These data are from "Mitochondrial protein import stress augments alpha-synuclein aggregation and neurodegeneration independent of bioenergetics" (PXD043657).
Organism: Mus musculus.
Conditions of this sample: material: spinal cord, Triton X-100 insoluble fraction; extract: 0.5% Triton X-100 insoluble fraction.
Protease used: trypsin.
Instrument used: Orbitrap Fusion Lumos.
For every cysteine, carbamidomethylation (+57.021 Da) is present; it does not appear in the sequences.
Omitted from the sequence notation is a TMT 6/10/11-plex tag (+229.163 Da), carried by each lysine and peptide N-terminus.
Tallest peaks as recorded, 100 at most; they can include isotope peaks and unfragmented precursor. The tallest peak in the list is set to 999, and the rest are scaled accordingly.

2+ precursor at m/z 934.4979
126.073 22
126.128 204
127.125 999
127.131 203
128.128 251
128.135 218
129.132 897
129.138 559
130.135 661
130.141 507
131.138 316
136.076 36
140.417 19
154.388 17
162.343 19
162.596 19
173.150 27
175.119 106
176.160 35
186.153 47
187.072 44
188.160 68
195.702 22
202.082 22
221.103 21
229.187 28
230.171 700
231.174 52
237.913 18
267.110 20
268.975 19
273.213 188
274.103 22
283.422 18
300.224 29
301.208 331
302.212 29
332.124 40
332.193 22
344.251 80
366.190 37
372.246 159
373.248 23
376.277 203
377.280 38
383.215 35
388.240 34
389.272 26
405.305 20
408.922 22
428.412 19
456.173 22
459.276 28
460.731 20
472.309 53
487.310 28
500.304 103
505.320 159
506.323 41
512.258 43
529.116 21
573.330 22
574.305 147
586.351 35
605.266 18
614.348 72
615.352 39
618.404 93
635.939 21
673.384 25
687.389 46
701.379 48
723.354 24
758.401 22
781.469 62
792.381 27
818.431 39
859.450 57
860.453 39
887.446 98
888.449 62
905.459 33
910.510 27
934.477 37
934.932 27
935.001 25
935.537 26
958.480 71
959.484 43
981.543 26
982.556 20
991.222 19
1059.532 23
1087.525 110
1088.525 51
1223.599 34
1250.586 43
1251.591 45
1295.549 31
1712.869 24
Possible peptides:
  AAQNSGEAEYIEK: 0.99
Mods: only the fixed ones | Monoisotopic mass: 1866.9729 Da | Precursor mass error: +4.5 ppm | Intensity explained: 84% | Source protein: Laminin subunit beta-1 (Lamb1, P02469) | Position in protein: 1662-1674 | Species: Mus musculus | Precursor neutral mass: 1866.981 Da
What each peak is: 126.13 reporter ion; 127.13 reporter ion; 127.13 reporter ion; 128.13 reporter ion; 128.14 reporter ion; 129.13 reporter ion; 129.14 reporter ion; 130.14 reporter ion; 130.14 reporter ion; 131.14 reporter ion; 136.08 imm. Y; 187.07 int GE; 202.08 int NS; 230.17 tag ion; 231.17 tag ion isotope; 273.21 a1; 274.10 int SGE; 301.21 b1; 302.21 b1 isotope; 344.25 a2; 372.25 b2; 373.25 b2 isotope; 376.28 y1; 377.28 y1 isotope; 472.31 a3; 487.31 y2-H2O; 500.30 b3; 505.32 y2; 506.32 y2 isotope; 586.35 a4; 614.35 b4; 615.35 b4 isotope; 618.40 y3; 673.38 a5; 701.38 b5; 758.40 b6; 781.47 y4; 859.45 a7; 860.45 a7 isotope; 887.45 b7; 888.45 b7 isotope; 910.51 y5; 958.48 b8; 959.48 b8 isotope; 981.54 y6; 1059.53 a9; 1087.53 b9; 1088.53 b9 isotope; 1250.59 b10; 1251.59 b10 isotope